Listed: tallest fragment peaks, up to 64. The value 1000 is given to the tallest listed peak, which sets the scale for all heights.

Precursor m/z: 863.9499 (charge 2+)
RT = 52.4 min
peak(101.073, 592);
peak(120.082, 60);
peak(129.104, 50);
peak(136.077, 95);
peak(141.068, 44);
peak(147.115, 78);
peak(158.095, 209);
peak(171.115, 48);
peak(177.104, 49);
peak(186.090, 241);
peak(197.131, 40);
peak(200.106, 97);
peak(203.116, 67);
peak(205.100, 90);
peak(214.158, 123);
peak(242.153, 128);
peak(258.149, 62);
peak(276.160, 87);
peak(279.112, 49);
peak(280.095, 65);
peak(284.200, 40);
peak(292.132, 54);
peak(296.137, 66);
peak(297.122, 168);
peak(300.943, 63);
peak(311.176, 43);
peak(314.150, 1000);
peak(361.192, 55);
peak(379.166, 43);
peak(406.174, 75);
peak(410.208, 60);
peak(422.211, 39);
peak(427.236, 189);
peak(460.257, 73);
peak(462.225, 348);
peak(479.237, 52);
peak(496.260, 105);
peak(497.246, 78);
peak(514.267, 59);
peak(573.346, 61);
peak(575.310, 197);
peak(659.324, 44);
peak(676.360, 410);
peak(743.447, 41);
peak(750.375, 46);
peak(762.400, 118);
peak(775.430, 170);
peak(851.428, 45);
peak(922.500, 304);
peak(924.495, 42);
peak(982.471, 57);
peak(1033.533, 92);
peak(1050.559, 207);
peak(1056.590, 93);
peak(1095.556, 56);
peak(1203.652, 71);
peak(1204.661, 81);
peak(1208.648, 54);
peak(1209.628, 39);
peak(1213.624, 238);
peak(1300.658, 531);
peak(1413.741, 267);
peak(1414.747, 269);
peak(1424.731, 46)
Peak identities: 147.115 y1 | 276.160 y2 | 462.225 y4 | 575.310 y5 | 676.360 y6 | 775.430 y7 | 922.500 y8 | 1050.559 y9 | 1213.624 y10 | 1300.658 y11 | 1413.741 y12 | 186.090 b2 | 314.150 b3 | 427.236 b4 | 514.267 b5 | 129.104 y1-18 | 258.149 y2-18 | 1033.533 y9-17 | 762.400 y13-18^2 | 296.137 b3-18 | 297.122 b3-17 | 410.208 b4-17 | 496.260 b5-18 | 497.246 b5-17 | 659.324 b6-18 | 158.095 a2 | 171.115 internal LG | 200.106 internal AQ | 214.158 internal QL-28 | 242.153 internal QL | 292.132 internal YQ | 379.166 internal SYQ | 101.073 Q immonium | 120.082 F immonium | 136.077 Y immonium | 1414.747 y12+i
Proposed sequence: NAQLSYQFVTLGEEK
Reliability: firm
Monoisotopic mass: 1725.8574 Da
Precursor mass error: +16.1 ppm
Explained intensity: 81%
Bonds covered: 12 of 14
Stretches of unproven order: N1-A2, G12-E13
Apparently also in the isolation window: GFVGYFGQQAVINQAK, 2+, precursor 863.96. Ions: 205.100 b2 | 361.192 b4 | 460.257 y4 | 573.346 y5 | 743.447 y7 | 1056.590 y10

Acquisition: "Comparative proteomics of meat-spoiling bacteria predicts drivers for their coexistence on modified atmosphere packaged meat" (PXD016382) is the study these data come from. Sample conditions: material: bacterial cells; medium: meat simulation medium; time: exponential growth phase. The proteins underwent trypsin digestion. MS instrument: Q Exactive HF-X | fragmentation: HCD.